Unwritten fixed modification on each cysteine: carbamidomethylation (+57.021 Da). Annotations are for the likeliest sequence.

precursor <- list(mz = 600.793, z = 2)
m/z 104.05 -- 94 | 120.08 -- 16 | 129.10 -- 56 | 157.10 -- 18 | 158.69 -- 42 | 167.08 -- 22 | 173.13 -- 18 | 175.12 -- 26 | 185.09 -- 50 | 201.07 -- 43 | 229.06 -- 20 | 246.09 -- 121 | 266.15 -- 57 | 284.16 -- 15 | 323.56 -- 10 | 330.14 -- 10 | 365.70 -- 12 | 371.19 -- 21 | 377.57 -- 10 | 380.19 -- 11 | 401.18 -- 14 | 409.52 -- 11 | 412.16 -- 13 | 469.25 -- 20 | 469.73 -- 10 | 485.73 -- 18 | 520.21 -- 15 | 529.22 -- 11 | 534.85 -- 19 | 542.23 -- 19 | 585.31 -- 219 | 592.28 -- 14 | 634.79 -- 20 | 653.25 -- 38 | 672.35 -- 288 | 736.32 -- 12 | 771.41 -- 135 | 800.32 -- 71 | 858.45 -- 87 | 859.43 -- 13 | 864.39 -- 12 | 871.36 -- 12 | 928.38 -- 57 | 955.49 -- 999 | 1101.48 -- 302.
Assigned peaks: 175.12: y_1 | 585.31: y_5 | 672.35: y_6 | 771.41: y_7 | 858.45: y_8 | 955.49: y_9 | 246.09: b_2 | 469.25: y_9-H2O++ | 469.73: y_9-NH3++ | 229.06: b_2-NH3 | 412.16: b_4-H2O | 592.28: prec-NH3++ | 157.10: int PS-CO | 167.08: int PS-H2O | 185.09: int PS | 266.15: int PSV-H2O | 284.16: int PSV | 371.19: int PSVS | 104.05: imm M
Assignment: MNPSVSPANQR
Confidence in the match: 99%
Other possibilities: nothing close
PTMs: none | Molecular formula: C48H81N17O17S | Calculated monoisotopic mass: 1199.5717 Da | Share of listed intensity explained: 72% | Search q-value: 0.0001 | Protein: Cyclic AMP-dependent transcription factor ATF-6 alpha (ATF6, P18850) | Protein positions: 405-415 | Precursor neutral mass: 1199.571 Da | Order taken from the database: M1-N2, P7-Q10

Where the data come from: The sample comes from Homo sapiens. Sample details: strain: HCT116; material: cells; treatment: DSP crosslinking; extract: immunoprecipitation, on-bead tryptic digest. The digesting enzyme was trypsin. Instrument | Q Exactive Plus. Note that fragments of known charge are reported as if singly charged.